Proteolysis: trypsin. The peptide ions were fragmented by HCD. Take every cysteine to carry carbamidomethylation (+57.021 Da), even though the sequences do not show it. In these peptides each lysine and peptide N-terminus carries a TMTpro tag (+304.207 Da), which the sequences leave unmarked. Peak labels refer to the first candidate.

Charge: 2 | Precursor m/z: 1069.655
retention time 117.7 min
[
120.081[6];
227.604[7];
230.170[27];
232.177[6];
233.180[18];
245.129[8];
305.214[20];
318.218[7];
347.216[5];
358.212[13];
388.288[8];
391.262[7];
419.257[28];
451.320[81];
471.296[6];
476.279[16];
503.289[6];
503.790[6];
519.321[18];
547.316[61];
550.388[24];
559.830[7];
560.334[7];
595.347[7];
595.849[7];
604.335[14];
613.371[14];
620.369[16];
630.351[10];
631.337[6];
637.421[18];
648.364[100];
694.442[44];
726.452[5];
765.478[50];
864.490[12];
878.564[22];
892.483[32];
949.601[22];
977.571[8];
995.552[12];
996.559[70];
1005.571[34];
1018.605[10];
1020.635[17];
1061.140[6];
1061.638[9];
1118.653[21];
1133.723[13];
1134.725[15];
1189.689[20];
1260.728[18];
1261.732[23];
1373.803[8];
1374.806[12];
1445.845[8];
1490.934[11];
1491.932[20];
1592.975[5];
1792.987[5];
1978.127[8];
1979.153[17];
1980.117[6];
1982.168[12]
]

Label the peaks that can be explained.
120.081 (imm(F)); 245.129 (internal-PF); 305.214 (intact tag); 358.212 (internal-PFI); 391.262 (a1); 419.257 (b1); 451.320 (y1); 471.296 (internal-PFIL); 476.279 (b2); 519.321 (a3); 547.316 (b3); 550.388 (y2); 613.371 (internal-PFILAA); 620.369 (a4); 630.351 (b4-H2O); 631.337 (b4-NH3); 637.421 (y3); 648.364 (b4); 694.442 (y4); 765.478 (y5); 864.490 (a6); 878.564 (y6); 892.483 (b6); 949.601 (y7); 977.571 (a7); 1005.571 (b7); 1020.635 (y8); 1061.140 (precursor-NH3^2); 1061.638 (precursor-NH3^2 13C); 1118.653 (b8); 1133.723 (y9); 1134.725 (y9 13C); 1189.689 (b9); 1260.728 (b10); 1261.732 (b10 13C); 1373.803 (b11); 1374.806 (b11 13C); 1490.934 (y12); 1491.932 (y12 13C)

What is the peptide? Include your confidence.
NGATPFILAAIAGSVK
Assignment confidence: 0.90
Also possible: none in contention